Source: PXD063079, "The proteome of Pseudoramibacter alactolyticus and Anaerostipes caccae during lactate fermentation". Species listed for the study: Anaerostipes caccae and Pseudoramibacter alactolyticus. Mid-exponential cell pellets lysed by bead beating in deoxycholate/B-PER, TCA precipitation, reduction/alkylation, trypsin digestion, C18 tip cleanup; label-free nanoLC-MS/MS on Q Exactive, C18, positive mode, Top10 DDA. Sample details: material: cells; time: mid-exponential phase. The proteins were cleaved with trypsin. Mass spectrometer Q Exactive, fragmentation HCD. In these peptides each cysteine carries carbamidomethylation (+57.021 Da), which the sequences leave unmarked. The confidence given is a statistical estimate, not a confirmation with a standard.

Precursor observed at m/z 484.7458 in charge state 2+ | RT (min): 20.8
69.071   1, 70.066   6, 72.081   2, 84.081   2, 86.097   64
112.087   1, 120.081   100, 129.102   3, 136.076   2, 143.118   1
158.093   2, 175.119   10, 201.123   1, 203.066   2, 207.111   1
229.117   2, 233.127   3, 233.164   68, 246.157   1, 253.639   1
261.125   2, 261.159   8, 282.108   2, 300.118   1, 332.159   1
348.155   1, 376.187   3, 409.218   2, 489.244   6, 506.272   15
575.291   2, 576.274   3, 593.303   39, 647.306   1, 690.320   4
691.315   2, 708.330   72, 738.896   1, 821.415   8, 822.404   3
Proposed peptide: FIDSPYAR (confidence 99%)
Molecular formula: C45H65N11O13
Theoretical neutral mass: 967.4763 Da
Precursor mass error: +0.7 ppm
Share of listed intensity explained: 96%
Backbone bonds with an ion: 7 of 7
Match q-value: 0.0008
Source protein: Uncharacterized protein (HMP0721_1535, E6MHQ0)
Residues: 203-210
Residues the ladder does not order: none
Peak assignments: imm. P = 70.066; imm. L/I = 86.097; imm. R-17 = 112.087; imm. F = 120.081; imm. Y = 136.076; y_1-17 = 158.093; y_1 = 175.119; internal ID-28 = 201.123; internal DS = 203.066; internal ID = 229.117; internal PY-28 = 233.127; a_2 = 233.164; y_2 = 246.157; y_4^2+ = 253.639; internal PY = 261.125; b_2 = 261.159; internal DSP-18 = 282.108; internal DSP = 300.118; internal PYA = 332.159; internal SPY = 348.155; b_3 = 376.187; y_3 = 409.218; y_4-17 = 489.244; y_4 = 506.272; y_5-18 = 575.291; y_5-17 = 576.274; y_5 = 593.303; y_6-18 = 690.320; y_6 = 708.330; y_7 = 821.415